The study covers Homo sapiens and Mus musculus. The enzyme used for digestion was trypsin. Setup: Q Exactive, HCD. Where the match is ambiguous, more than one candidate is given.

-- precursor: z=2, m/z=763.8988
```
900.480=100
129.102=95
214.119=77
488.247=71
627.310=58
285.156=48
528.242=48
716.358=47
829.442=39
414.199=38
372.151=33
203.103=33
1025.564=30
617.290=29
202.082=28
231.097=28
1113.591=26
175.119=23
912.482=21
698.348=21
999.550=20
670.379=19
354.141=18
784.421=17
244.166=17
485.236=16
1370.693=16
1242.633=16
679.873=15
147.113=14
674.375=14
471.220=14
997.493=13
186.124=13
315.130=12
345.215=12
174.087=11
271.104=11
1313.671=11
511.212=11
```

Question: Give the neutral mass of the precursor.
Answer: M = (m/z − 1.00728) × 2 = 1525.783 Da.

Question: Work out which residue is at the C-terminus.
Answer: R, that is, arginine.

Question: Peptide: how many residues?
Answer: Residues: 14.

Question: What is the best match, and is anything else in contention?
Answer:
  (+57.02)-VGAENVAIVEPSER - 0.90

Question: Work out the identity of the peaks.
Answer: 129.102 a1; 175.119 y1; 186.124 a2; 214.119 b2; 285.156 b3; 315.130 internal AEN; 372.151 internal GAEN; 414.199 b4; 471.220 y4-17; 488.247 y4; 511.212 b5-17; 528.242 b5; 617.290 y5; 627.310 b6; 698.348 b7; 716.358 y6; 829.442 y7; 900.480 y8; 999.550 y9; 1113.591 y10; 1242.633 y11; 1313.671 y12; 1370.693 y13

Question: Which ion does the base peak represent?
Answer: The peak at m/z 900.480 belongs to y8, i.e. the last 8 residues (AIVEPSER), charge 1+.

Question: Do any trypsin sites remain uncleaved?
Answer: It has none.

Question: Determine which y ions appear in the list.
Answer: y1, y4, y5, y6, y7, y8, y9, y10, y11, y12 and y13.

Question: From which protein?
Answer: Sulfide:quinone oxidoreductase, mitochondrial (SQOR, Q9Y6N5, Homo sapiens), residues 66 to 79 (shared; other genes: 1).